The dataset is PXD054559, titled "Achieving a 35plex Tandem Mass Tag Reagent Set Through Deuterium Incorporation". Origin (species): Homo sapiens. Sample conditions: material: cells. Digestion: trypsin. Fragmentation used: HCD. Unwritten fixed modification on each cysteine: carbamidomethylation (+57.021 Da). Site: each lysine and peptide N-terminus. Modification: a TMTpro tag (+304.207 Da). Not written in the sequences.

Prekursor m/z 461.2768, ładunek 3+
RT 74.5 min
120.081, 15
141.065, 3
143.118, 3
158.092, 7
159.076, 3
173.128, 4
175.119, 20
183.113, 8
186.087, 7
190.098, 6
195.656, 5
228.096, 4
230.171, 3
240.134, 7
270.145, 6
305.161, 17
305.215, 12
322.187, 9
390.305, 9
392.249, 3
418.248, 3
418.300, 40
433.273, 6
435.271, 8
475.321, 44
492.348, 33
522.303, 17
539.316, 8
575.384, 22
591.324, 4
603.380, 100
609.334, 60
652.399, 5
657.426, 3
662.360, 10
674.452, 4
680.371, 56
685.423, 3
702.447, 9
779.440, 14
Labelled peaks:
  120.08 imm(F)
  141.07 AS-H2O internal
  158.09 y1-NH3
  159.08 AS internal
  175.12 y1
  186.09 GQ internal
  305.16 y2-NH3
  305.22 whole tag
  322.19 y2
  390.31 a1
  418.25 y3-NH3
  418.30 b1
  435.27 y3
  475.32 b2
  522.30 y4
  575.38 a3
  591.32 y5-H2O
  603.38 b3
  609.33 y5
  662.36 y6-H2O
  674.45 a4
  680.37 y6
  685.42 b4-NH3
  702.45 b4
  779.44 y7
Leading candidate: LGQVASSLFR [high]
Modifications: only the fixed ones
Calculated mass: 1380.8050 Da
Mass error: +2.6 ppm
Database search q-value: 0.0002
Protein: RNA-binding protein 34 (RBM34, P42696)
Location: 35-44